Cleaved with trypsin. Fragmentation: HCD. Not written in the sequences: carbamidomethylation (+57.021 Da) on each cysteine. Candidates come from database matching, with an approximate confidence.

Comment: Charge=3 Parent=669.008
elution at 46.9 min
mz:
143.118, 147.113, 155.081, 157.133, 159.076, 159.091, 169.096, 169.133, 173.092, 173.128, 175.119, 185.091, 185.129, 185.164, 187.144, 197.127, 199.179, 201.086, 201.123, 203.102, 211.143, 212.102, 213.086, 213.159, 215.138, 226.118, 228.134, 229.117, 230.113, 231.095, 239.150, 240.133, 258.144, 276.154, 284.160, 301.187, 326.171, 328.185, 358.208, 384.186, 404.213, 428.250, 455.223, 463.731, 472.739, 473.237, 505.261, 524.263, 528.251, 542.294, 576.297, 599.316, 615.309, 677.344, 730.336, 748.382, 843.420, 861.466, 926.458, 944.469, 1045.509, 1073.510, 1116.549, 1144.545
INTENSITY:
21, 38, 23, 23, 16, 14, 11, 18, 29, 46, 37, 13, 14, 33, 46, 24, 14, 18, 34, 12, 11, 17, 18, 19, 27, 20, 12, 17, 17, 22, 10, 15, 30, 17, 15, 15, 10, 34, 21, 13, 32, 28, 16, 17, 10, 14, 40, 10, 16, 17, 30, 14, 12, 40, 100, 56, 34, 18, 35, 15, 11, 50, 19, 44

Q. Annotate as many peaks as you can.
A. 147.113 [y1 +K] | 276.154 [y2 +E] | 404.213 [y4 +GA] | 505.261 [y5 +T] | 576.297 [y6 +A] | 677.344 [y7 +T] | 748.382 [y8 +A] | 861.466 [y9 +I] | 615.309 [b5] | 730.336 [b6 +D] | 843.420 [b7 +L] | 944.469 [b8 +T] | 472.739 [b8^2+] | 1073.510 [b9 +E] | 1144.545 [b10 +A] | 258.144 [y2-18] | 239.150 [b2-17] | 926.458 [b8-18] | 463.731 [b8-18^2+] | 528.251 [b9-18^2+] | 1045.509 [a9] | 1116.549 [a10] | 155.081 [internal-AT-18] | 157.133 [internal-AI-28] | 159.076 [internal-TG] | 173.092 [internal-AT] | 185.129 [internal-AI] | 187.144 [internal-LT-28] | 197.127 [internal-LT-18] | 201.086 [internal-EA] | 201.123 [internal-DL-28] | 203.102 [internal-TE-28] | 212.102 [internal-ATG-18] | 213.086 [internal-TE-18] | 215.138 [internal-LT] | 229.117 [internal-DL] | 230.113 [internal-ATG] | 231.095 [internal-TE]

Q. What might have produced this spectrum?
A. VRTEEDLTEAIATATGAEK
Estimated confidence: very strong

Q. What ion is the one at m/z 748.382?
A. You are looking at y8 at m/z 748.382, which corresponds to the last 8 residues (ATATGAEK), charge 1+.

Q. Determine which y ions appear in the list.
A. y1, y2, y4, y5, y6, y7, y8 and y9.

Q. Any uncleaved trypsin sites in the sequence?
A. 1: after R2.